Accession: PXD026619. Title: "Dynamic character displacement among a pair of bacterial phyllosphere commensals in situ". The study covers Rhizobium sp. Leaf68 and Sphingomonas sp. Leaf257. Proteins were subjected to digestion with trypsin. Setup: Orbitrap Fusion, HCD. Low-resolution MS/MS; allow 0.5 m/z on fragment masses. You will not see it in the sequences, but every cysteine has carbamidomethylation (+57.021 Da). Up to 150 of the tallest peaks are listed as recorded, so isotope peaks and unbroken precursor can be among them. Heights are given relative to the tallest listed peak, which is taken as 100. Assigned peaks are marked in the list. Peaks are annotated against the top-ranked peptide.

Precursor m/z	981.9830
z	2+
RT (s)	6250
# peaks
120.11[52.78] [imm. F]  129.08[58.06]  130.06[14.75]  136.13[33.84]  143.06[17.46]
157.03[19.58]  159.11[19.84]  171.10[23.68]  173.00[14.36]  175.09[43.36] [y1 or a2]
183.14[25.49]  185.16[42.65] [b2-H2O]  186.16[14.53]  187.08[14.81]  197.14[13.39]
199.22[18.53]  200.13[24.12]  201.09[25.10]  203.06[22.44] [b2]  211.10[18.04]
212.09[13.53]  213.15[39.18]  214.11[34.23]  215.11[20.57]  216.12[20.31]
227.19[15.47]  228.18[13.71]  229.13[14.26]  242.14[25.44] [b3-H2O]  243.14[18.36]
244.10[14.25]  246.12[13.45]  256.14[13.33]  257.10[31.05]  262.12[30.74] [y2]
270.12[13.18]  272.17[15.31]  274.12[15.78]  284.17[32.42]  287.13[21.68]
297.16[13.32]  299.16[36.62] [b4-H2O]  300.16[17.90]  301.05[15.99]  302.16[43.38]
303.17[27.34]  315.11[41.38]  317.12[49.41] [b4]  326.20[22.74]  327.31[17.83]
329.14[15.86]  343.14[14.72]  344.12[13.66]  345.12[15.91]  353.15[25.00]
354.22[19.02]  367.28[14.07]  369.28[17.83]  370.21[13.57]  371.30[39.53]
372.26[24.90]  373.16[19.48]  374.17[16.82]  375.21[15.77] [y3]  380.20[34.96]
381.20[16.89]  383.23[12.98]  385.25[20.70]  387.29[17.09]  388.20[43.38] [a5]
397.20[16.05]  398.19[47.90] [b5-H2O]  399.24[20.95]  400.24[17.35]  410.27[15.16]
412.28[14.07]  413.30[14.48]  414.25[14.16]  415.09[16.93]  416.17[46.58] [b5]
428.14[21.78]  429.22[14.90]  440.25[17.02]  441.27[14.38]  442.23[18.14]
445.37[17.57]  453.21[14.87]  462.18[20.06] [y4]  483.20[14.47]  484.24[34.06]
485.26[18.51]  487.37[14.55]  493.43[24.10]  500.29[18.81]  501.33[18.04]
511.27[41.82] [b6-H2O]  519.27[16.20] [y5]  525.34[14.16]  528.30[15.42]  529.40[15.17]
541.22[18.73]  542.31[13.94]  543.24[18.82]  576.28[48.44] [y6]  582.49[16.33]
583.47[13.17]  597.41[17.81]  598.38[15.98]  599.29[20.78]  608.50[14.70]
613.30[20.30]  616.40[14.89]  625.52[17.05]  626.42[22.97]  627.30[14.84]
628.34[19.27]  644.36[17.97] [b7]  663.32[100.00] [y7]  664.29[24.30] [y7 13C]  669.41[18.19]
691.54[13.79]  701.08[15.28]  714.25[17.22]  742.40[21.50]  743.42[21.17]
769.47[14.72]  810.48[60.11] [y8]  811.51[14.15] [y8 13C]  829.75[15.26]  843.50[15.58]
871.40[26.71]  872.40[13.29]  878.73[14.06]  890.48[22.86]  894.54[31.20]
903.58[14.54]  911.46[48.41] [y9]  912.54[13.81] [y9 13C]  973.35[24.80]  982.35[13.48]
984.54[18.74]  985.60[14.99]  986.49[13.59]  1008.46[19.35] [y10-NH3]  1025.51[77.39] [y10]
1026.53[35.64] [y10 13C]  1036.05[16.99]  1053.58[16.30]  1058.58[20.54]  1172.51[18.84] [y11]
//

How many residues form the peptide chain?
The peptide has 19 residues.

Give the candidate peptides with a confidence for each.
TTGGVLDFFNTFSGGSLSR
Conf.: almost certain, 99%
Close rivals: nothing close

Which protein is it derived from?
Protein translocase subunit SecY (secY, A0A147ITE5, Sphingomonas sanguinis), residues 60 to 78 (other genes whose proteins hold it: 1).

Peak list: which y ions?
y2, y3, y4, y5, y6, y7, y8, y9, y10 and y11.

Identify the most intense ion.
m/z 663.32 corresponds to y7, i.e. the last 7 residues (SGGSLSR), charge 1+.

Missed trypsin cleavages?
No site was missed.